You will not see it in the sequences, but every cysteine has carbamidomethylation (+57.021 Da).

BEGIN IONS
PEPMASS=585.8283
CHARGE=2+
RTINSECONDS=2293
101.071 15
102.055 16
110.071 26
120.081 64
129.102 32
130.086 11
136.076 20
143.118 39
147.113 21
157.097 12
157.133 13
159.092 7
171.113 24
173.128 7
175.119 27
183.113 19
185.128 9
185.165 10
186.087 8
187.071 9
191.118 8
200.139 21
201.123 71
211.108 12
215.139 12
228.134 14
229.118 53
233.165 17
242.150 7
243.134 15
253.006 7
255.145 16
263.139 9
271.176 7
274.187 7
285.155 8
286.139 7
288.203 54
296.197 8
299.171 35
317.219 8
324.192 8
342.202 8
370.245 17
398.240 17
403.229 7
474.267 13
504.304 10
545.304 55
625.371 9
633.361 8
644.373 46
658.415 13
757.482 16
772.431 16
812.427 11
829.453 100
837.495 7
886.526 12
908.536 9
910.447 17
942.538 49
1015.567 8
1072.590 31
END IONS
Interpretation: Q[Deamidated]VIGQVAADLR (confidence 0.98)
PTMs: deamidation on Q1
Elemental formula: C50H87N15O17
Monoisotopic mass: 1169.6404 Da
Error: +1.4 ppm
Explained intensity: 59%
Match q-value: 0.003
Neutral mass: 1169.642 Da
Fragment matches:
  101.071 imm(Q)
  102.055 a_1
  143.118 internal IG-CO
  171.113 internal IG
  175.119 y_1
  186.087 internal GQ
  187.071 internal AD
  200.139 internal QV-CO
  201.123 a_2
  211.108 b_2-H2O
  228.134 internal QV
  229.118 b_2
  242.150 internal VAA
  271.176 y_2-NH3
  285.155 internal GQV
  288.203 y_2
  299.171 internal IGQ
  324.192 b_3-H2O
  342.202 b_3
  398.240 internal VIGQ
  403.229 y_3
  474.267 y_4
  545.304 y_5
  644.373 y_6
  772.431 y_7
  812.427 y_8-NH3
  829.453 y_8
  942.538 y_9

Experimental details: The proteins had been digested by trypsin. MS2 spectra: HCD, acquired on Orbitrap Exploris 480.